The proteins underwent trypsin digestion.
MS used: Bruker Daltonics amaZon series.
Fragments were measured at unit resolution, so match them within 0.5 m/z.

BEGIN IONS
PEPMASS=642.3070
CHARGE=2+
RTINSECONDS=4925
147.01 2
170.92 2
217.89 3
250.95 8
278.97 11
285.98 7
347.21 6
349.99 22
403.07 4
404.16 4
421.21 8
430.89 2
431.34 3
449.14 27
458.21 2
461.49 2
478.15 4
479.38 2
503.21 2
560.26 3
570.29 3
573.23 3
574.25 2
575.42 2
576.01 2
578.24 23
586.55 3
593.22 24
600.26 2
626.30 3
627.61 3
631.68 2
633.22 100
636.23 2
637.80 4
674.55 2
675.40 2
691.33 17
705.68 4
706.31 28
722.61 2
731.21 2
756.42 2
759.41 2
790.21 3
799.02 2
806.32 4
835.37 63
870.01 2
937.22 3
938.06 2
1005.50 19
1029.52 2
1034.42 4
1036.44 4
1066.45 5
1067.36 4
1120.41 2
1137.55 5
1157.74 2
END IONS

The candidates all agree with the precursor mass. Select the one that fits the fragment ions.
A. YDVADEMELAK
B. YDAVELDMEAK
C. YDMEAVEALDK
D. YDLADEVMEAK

The peptide is YDAVELDMEAK (B).

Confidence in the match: 0.99
Fragment ions: 278.97 = b_2; 347.21 = y_3; 349.99 = b_3; 421.21 = a_4; 449.14 = b_4; 478.15 = y_4; 503.21 = y_9²⁺; 560.26 = b_5-H2O; 578.24 = b_5; 593.22 = y_5; 633.22 = p-H2O²⁺; 691.33 = b_6; 706.31 = y_6; 806.32 = b_7; 835.37 = y_7; 1005.50 = y_9; 1066.45 = b_9; 1067.36 = b_9+i; 1137.55 = b_10